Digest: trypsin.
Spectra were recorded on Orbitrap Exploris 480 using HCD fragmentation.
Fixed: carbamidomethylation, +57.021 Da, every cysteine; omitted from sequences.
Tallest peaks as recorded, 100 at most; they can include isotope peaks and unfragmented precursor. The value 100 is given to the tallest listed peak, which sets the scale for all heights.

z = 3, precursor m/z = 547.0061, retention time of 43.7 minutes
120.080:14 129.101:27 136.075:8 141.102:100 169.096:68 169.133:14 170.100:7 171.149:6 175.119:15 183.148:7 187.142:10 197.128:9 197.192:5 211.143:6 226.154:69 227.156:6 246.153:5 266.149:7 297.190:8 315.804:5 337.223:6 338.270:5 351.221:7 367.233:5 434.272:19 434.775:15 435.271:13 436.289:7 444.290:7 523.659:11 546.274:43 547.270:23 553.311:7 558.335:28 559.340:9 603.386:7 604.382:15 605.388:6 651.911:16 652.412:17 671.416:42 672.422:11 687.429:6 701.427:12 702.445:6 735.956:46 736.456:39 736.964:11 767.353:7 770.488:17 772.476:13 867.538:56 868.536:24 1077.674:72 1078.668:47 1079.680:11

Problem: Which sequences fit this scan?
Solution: APPAPKPIPVINGVLR (99%)

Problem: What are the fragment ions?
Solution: 141.10 a2 | 169.10 b2 | 169.13 int(PV-CO) | 170.10 b2 isotope | 175.12 y1 | 183.15 int(PI-CO) | 197.13 int(PV) | 211.14 int(PI) | 226.15 int(PK) | 227.16 int(PK) isotope | 266.15 b3 | 297.19 int(APK) | 434.27 y8^2+ | 434.78 y8^2+ isotope | 436.29 int(PKPI) | 444.29 y4 | 558.34 y5 | 559.34 y5 isotope | 603.39 y11^2+ | 604.38 int(PAPKPI) | 605.39 int(PAPKPI) isotope | 651.91 y12^2+ | 652.41 y12^2+ isotope | 671.42 y6 | 672.42 y6 isotope | 687.43 y13^2+ | 735.96 y14^2+ | 736.46 y14^2+ isotope | 736.96 y14^2+ 2nd isotope | 770.49 y7 | 772.48 b8 | 867.54 y8 | 868.54 y8 isotope | 1077.67 y10

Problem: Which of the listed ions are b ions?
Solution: b2, b3 and b8.

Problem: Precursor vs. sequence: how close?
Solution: The computed m/z is 547.0066; the error is therefore -1.0 ppm.

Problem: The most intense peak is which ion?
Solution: Peak m/z 141.102 -> a2: the first 2 residues (AP), charge 1+, minus CO.

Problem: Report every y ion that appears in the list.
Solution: y1, y4, y5, y6, y7, y8, y10, y11, y12, y13 and y14.